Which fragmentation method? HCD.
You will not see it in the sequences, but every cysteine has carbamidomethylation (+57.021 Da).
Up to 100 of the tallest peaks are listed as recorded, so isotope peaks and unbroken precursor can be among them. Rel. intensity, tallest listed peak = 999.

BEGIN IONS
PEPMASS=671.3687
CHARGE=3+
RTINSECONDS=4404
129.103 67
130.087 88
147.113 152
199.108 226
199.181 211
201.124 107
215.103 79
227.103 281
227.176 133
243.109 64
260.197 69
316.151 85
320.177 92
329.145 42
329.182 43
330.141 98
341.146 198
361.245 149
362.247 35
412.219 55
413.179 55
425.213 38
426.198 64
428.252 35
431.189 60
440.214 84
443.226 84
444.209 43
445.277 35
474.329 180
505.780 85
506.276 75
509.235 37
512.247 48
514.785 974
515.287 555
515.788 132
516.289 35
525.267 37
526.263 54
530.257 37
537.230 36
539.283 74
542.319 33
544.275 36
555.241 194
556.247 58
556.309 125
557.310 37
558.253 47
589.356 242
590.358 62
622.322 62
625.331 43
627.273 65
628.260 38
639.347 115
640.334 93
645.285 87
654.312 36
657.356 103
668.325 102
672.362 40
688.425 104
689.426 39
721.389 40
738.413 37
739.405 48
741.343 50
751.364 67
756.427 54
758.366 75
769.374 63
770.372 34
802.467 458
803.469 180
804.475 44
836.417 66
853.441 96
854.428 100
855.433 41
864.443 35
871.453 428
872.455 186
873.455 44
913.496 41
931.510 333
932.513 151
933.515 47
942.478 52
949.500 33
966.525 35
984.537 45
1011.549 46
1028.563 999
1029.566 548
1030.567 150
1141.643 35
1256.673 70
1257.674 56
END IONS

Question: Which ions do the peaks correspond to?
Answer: y1-18 129.103; y1-17 130.087; y1 147.113; internal PE-28 199.108; a2 199.181; internal LS 201.124; internal VD 215.103; internal PE 227.103; b2 227.176; internal NQ 243.109; y2 260.197; internal TVD 316.151; internal NVD 329.145; internal QTV 329.182; internal SNQ 330.141; internal PEN 341.146; y3 361.245; y3 iso1 362.247; b4 428.252; internal SNQT 431.189; internal PENV 440.214; internal LSNQ 443.226; internal QTVD 444.209; y4 474.329; y9-18^2+ 505.780; y9^2+ 514.785; y9^2+ iso1 515.287; y9^2+ iso2 515.788; y9^2+ iso3 516.289; b5-17 539.283; internal PENVD 555.241; internal PENVD iso1 556.247; b5 556.309; b5 iso1 557.310; y5 589.356; y5 iso1 590.358; b6-18 639.347; b6-17 640.334; b6 657.356; internal PENVDI 668.325; y6 688.425; y6 iso1 689.426; b7-18 738.413; b7-17 739.405; b7 756.427; y7 802.467; y7 iso1 803.469; y7 iso2 804.475; b8-18 853.441; b8-17 854.428; b8-17 iso1 855.433; b8 871.453; b8 iso1 872.455; b8 iso2 873.455; y8-18 913.496; y8 931.510; y8 iso1 932.513; y8 iso2 933.515; b9-18 966.525; b9 984.537; y9 1028.563; y9 iso1 1029.566; y9 iso2 1030.567; y10 1141.643; y11 1256.673; y11 iso1 1257.674

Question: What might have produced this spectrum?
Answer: ILSNQTVDIPENVDITLK [confident]

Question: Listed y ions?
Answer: y1, y2, y3, y4, y5, y6, y7, y8, y9, y10 and y11.

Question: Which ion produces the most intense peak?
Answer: The ion y9 gives the peak at m/z 1028.563; it corresponds to the last 9 residues (PENVDITLK), charge 1+.

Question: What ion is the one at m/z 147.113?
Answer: The signal at m/z 147.113 is annotated y1: the last residue (K), charge 1+.